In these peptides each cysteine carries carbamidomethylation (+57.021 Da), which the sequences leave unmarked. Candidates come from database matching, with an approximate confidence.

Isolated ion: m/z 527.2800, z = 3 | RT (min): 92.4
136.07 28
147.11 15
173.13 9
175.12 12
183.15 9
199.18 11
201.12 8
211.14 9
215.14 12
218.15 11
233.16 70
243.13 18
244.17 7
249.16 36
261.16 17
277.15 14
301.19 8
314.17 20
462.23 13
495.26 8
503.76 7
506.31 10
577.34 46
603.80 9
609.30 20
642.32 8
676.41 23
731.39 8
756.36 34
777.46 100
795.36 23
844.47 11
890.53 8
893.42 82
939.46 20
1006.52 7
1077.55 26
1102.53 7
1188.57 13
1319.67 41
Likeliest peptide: FLLEALHNFNYAK
P(correct): 99%
Alternatives: none in contention
Elemental formula: C76H110N18O19; Explained intensity: 47%; Cleavages seen: 10 of 12; Protein: Tetratricopeptide repeat protein 29 (g.19467, A0A1B6EWT9); Residues: 223-235; Residues the ladder does not order: F1-L2, N10-Y11
Ion assignments:
ion	m/z
y7	893.42
a2	233.16
y11	1319.67
y6	756.36
y9	1077.55
internal-LEA	314.17
internal-LE	243.13
b2	261.16
y1	147.11
y10-H2O	1188.57
internal-LE-CO	215.14
y2	218.15
y10++	603.80
y5	642.32
y4	495.26
y2-NH3	201.12
y8++	503.76
Another precursor seems to contribute: YLTVAAIFR/2 at m/z 527.31, with y1 175.12, b2 277.15, y4 506.31, y5 577.34, y6 676.41, y7 777.46

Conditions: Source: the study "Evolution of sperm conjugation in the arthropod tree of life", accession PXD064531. The sample: organism: Cuerna striata; material: spermatostyles (pooled from several males); extract: SDS-PAGE gel slice, in-gel tryptic digest; fraction: gel slice 3. Digested with trypsin. Instrument: Orbitrap Fusion Lumos.